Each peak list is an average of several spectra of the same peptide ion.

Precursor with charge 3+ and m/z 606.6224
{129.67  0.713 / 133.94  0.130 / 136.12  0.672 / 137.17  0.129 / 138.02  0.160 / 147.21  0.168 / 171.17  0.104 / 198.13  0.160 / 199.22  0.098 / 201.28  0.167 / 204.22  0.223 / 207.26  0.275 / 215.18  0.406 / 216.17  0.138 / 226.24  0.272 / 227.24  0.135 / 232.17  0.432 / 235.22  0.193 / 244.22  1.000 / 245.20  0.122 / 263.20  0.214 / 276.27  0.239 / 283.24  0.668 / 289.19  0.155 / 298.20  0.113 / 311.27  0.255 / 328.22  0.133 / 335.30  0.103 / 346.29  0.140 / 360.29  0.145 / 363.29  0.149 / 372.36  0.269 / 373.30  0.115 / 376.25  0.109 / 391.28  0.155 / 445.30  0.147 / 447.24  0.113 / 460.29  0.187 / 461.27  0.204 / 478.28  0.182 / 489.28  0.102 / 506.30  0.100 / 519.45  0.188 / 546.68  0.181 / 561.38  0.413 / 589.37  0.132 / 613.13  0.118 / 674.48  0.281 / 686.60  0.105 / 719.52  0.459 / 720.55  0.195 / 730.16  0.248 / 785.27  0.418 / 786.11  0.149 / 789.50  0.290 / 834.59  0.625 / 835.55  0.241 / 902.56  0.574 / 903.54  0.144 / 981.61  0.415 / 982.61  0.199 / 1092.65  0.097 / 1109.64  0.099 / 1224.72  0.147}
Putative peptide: AC(cam)QSFDQFDISFKPK - 0.99
Modified residues: carbamidomethylation on C2 | Calculated mass: 1816.8454 Da | Intensity explained: 39% | Bond coverage: 12 of 14 | Order taken from the database: A1-C2, I10-S11
Fragment annotation:
147.21  y1
204.22  a2
226.24  y2-H2O
232.17  b2
244.22  y2
328.22  y8+++
360.29  b3 or y6++
372.36  y3
447.24  b4
519.45  y4
589.37  y5-NH3
613.13  y10++
686.60  y11++
719.52  y6
720.55  y6 M+1
730.16  y12++
834.59  y7
835.55  y7 M+1
981.61  y8
982.61  y8 M+1
1092.65  y9-NH3
1109.64  y9
1224.72  y10

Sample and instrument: Organism(s): Zea mays. MS/MS fragmentation: HCD. Fragment tolerance: 0.5 m/z.